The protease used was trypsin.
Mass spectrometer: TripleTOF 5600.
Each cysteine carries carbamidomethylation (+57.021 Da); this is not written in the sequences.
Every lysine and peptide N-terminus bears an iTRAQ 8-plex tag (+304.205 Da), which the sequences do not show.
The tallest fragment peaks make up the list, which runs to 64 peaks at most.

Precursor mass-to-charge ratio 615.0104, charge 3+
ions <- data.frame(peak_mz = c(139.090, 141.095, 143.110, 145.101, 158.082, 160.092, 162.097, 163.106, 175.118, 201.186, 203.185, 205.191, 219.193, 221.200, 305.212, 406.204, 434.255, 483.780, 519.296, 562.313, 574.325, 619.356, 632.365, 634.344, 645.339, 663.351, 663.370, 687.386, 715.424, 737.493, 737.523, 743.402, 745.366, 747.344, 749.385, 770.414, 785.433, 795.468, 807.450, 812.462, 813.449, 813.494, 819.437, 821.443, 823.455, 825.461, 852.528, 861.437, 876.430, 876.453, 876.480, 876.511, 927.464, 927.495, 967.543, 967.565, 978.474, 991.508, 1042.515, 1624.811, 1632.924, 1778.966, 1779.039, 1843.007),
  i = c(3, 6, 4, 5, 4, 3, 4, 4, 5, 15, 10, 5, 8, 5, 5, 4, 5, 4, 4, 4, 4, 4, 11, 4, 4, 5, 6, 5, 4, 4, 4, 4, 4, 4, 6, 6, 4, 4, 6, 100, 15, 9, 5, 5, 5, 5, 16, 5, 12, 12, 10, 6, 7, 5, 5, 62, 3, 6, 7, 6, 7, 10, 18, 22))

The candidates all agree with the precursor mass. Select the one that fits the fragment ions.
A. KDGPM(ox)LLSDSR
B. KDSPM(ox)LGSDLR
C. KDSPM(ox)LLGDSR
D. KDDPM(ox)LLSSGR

D

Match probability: 0.99
Peak labels: 175.118 (y1+) | 160.092 (y3++) | 406.204 (y4+) | 519.296 (y5+) | 632.365 (y6+) | 876.453 (y8+) | 737.523 (b1+) | 852.528 (b2+) | 967.565 (b3+) | 812.462 (y8-CH4SO+) | 927.495 (y9-CH4SO+) | 1042.515 (y10-CH4SO+) | 1843.007 (p+) | 305.212 (tag ion)